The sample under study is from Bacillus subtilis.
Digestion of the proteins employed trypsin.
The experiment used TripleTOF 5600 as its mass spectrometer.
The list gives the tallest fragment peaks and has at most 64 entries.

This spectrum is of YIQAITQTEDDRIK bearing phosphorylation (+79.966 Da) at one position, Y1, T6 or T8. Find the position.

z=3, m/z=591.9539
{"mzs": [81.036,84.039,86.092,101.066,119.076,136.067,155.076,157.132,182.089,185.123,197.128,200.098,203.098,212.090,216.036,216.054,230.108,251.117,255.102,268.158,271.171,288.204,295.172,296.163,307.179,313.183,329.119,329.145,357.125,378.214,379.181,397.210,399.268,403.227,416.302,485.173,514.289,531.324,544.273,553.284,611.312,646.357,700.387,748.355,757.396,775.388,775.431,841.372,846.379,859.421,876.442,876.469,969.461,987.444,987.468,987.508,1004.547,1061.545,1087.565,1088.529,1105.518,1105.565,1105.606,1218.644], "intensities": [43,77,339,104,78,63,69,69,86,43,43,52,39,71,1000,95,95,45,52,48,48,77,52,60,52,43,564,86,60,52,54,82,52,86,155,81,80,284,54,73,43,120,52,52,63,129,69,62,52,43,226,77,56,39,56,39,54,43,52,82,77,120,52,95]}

The ions b(3) at 485.173, y(9) at 1105.565 and y(10) at 1218.644 fit Y1 and not T6. y(7) at 876.442, y(9) at 1105.565 and y(10) at 1218.644 can be explained by Y1 but not by T8. It sits on Y1: Y(+79.97)IQAITQTEDDRIK.

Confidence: 0.99
Ions assigned:
- 416.302: y(3)
- 531.324: y(4)
- 646.357: y(5)
- 775.388: y(6)
- 876.442: y(7)
- 1105.565: y(9)
- 553.284: y(9)++
- 1218.644: y(10)
- 357.125: b(2)
- 485.173: b(3)
- 399.268: y(3)-NH3
- 514.289: y(4)-NH3
- 757.396: y(6)-H2O
- 859.421: y(7)-NH3
- 987.468: y(8)-NH3
- 1087.565: y(9)-H2O
- 1088.529: y(9)-NH3
- 544.273: y(9)-H2O++